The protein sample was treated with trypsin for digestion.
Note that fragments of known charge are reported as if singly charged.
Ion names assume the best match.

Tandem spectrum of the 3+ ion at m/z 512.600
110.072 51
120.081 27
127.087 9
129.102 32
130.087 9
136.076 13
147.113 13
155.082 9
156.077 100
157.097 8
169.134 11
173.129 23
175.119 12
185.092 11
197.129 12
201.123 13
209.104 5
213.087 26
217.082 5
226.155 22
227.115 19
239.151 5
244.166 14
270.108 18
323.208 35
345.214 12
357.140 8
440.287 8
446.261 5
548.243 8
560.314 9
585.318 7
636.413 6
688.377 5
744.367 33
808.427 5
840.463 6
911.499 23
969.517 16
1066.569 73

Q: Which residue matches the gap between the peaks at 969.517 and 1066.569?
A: Gap of 97.052 observed, consistent with residue mass 97.053 for proline (P).

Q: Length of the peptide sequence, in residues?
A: Its length is 15 residues.

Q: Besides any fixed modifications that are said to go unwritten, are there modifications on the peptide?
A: No, none to report.

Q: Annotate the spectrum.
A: {"y1": 156.077, "y2": 227.115, "y5": 548.243, "y7": 744.367, "y9": 969.517, "y10": 1066.569, "b2": 201.123, "y2-18": 209.104, "a2": 173.129, "GP-28 internal": 127.087, "GP internal": 155.082, "PV-28 internal": 169.134, "PD-28 internal": 185.092, "PV internal": 197.129, "PD internal": 213.087, "PK internal": 226.155, "GPD internal": 270.108, "PPK internal": 323.208, "SGPD internal": 357.140, "immonium H": 110.072, "immonium F": 120.081}

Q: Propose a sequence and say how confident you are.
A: {"ISGPDPPKPVSSFAH": "99%"}

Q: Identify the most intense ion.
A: Identity of m/z 156.077: y1 - the last residue (H), charge 1+.